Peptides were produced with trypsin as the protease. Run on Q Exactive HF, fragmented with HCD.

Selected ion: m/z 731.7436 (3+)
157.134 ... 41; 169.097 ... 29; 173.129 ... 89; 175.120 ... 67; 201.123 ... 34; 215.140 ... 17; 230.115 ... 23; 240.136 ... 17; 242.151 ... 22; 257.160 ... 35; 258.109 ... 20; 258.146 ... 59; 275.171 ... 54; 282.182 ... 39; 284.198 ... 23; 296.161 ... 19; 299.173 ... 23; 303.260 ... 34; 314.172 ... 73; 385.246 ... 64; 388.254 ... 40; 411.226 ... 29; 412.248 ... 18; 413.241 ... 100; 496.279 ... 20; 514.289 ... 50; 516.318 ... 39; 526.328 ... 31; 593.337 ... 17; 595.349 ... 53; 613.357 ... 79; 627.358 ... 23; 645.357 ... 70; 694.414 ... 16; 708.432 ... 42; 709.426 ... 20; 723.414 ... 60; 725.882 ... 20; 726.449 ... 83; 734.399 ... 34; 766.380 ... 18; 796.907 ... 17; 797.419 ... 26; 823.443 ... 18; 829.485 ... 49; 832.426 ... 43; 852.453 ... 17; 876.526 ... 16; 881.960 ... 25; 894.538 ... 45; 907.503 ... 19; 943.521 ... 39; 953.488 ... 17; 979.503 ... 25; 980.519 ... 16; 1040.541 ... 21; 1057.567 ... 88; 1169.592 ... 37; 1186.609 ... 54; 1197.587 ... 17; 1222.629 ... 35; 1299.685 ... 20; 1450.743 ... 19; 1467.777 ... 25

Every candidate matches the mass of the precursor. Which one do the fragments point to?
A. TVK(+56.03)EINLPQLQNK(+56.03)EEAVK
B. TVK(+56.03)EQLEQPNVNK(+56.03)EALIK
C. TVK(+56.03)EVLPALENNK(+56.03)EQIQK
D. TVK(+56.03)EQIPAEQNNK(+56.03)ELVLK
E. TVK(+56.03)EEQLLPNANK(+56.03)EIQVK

C fits best.

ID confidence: strong, 90%
Peak identities:
275.171 y2
388.254 y3
516.318 y4
645.357 y5
829.485 y6
943.521 y7
1057.567 y8
1186.609 y9
1299.685 y10
1467.777 y12
734.399 y12^2
201.123 b2
385.246 b3
514.289 b4
613.357 b5
726.449 b6
412.248 b7^2
894.538 b8
257.160 y2-H2O
258.146 y2-NH3
627.358 y5-H2O
314.172 y5-H2O^2
1040.541 y8-NH3
1169.592 y9-NH3
1450.743 y12-NH3
725.882 y12-NH3^2
496.279 b4-H2O
595.349 b5-H2O
708.432 b6-H2O
709.426 b6-NH3
876.526 b8-H2O
173.129 a2
169.097 internal PA
230.115 internal EQ-CO
242.151 internal QI
258.109 internal EQ
282.182 internal LPA
284.198 internal VK(+56.03)
299.173 internal NK(+56.03)
411.226 internal PALE
413.241 internal VK(+56.03)E
526.328 internal K(+56.03)EVL